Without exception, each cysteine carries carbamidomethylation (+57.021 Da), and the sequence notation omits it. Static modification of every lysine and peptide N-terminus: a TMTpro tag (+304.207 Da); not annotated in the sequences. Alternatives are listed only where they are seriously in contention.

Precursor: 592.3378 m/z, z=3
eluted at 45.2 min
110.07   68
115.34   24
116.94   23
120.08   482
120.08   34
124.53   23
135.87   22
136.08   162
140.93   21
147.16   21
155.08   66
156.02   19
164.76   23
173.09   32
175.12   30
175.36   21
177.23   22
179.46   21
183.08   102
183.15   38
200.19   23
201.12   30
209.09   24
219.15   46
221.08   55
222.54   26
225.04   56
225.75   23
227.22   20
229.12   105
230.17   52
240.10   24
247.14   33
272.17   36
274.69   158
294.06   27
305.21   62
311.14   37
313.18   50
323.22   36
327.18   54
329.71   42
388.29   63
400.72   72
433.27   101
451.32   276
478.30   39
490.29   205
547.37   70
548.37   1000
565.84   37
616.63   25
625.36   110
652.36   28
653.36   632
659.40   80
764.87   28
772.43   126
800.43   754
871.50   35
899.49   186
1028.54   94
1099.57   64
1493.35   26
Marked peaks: 451.32 y1, 548.37 y2, 274.69 y2^2+, 433.27 b1, 490.29 b2, 653.36 b3, 800.43 b4, 899.49 b5, 1028.54 b6, 1099.57 b7, 659.40 y3-NH3, 625.36 a3, 772.43 a4, 871.50 a5, 201.12 internal-VE-CO, 219.15 internal-FV-CO, 229.12 internal-VE, 247.14 internal-FV, 120.08 imm. F, 136.08 imm. Y, 305.21 cleaved tag
Peptide call: QGYFVEAQPK, probability 0.99
Chemical formula: C70[13C]14H129N15[15N]4O22 | Calculated mass: 1773.9911 Da | Intensity explained: 75% | Bond coverage: 9 of 9 | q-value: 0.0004 | Species: Homo sapiens | Neutral mass: 1773.992 Da

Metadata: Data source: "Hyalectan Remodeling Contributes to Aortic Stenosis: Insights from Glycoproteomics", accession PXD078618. Sample species: Homo sapiens. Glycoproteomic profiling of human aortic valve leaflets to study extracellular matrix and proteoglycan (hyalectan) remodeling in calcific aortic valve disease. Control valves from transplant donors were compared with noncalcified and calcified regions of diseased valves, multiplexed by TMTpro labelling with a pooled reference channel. Experimental condition: material: aortic valve leaflet; extract: guanidine HCl extract, glycopeptide enriched (HILIC-Z); multiplexed groups: control valve, noncalcified and calcified regions of diseased valve, pooled reference. The proteins had been digested by trypsin. The instrument in this experiment was Orbitrap Ascend; ions were fragmented by HCD.